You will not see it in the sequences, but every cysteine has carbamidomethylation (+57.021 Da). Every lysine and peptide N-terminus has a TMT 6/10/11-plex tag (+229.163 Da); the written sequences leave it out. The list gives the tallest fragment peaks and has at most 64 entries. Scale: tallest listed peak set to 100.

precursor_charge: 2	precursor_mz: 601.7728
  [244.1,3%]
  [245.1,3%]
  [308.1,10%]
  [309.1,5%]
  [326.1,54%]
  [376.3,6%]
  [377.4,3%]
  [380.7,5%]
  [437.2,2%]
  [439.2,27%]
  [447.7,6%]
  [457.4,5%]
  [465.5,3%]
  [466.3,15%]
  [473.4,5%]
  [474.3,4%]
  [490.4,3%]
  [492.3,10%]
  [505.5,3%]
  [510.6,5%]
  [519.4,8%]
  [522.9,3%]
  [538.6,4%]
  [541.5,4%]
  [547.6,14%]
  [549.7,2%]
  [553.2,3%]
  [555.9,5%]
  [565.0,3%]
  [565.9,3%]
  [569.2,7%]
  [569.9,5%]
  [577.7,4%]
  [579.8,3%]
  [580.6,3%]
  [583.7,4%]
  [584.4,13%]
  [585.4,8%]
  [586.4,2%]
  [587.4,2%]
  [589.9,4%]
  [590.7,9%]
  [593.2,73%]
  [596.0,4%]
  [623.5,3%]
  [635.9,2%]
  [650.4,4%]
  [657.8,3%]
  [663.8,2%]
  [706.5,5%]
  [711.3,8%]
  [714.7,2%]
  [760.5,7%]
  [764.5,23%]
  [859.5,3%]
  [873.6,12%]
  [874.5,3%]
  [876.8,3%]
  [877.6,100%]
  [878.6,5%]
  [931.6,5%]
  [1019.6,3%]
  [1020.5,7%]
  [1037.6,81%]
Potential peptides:
- FDTGNLCM[+15.9949] 99%
Modifications: oxidation on M8
Chemical formula: C47[13C]4H80N11[15N]O17S2
Calculated monoisotopic mass: 1201.5310 Da
Precursor error: +0.0 ppm
Observed mass: 1201.531 Da
Order taken from the database: F1-D2, T3-G4
Annotation: 326.1: y2 | 439.2: y3 | 553.2: y4 | 711.3: y6 | 492.3: b2 | 650.4: b4 | 764.5: b5 | 877.6: b6 | 1037.6: b7 | 308.1: y2-H2O | 859.5: b6-H2O | 1019.6: b7-H2O | 1020.5: b7-NH3 | 593.2: precursor-H2O^2+ | 878.6: b6 M+1

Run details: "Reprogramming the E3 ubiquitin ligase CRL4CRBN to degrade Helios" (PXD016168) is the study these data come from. The sample comes from Homo sapiens. Experimental condition: run type: fraction series; strain: Jurkat; material: cells; health: T-cell acute lymphoblastic leukemia cell line; time: 4 hours; tmt channels: vehicle (DMSO) x3, ALV1 1 µM, ALV2 1 µM; fraction: 16. Digestion enzyme: trypsin. These are CID spectra acquired on Orbitrap Fusion Lumos. Fragments were measured at unit resolution, so match them within 0.5 m/z.